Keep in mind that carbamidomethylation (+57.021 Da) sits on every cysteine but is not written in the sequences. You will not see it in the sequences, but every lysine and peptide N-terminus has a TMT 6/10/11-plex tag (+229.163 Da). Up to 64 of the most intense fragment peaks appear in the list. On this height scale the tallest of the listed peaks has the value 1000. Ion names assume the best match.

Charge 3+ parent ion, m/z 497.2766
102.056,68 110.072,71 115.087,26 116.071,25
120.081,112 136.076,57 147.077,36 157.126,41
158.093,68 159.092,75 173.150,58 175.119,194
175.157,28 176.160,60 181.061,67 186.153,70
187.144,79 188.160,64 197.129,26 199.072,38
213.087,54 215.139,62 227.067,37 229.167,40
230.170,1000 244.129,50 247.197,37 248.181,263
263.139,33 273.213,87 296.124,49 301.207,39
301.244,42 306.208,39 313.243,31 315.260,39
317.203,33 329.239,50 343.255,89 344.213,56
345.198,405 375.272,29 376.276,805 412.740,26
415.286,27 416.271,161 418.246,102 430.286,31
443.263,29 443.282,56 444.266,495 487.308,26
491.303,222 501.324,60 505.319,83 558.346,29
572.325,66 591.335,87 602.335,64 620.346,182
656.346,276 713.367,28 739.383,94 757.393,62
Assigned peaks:
376.276 y(1)
491.303 y(2)
620.346 y(3)
345.198 b(1)
444.266 b(2)
656.346 b(4)
757.393 b(5)
602.335 y(3)-18
739.383 b(5)-18
317.203 a(1)
416.271 a(2)
187.144 int TL-28
197.129 int VP
213.087 int PD
215.139 int TL
102.056 immonium E
230.170 tag ion
Assignment: DVPDTLEDK, probability 0.99
Modified residues: only the fixed ones; Formula: C59[13C]8H110N12[15N]2O23; Error: +0.2 ppm; Intensity explained: 60%; Bond coverage: 7 of 8; Precursor neutral mass: 1488.808 Da

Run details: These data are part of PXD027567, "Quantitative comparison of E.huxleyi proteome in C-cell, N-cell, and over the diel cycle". The sample derives from Emiliania huxleyi. For digestion, trypsin was used. These are HCD spectra acquired on Q Exactive HF.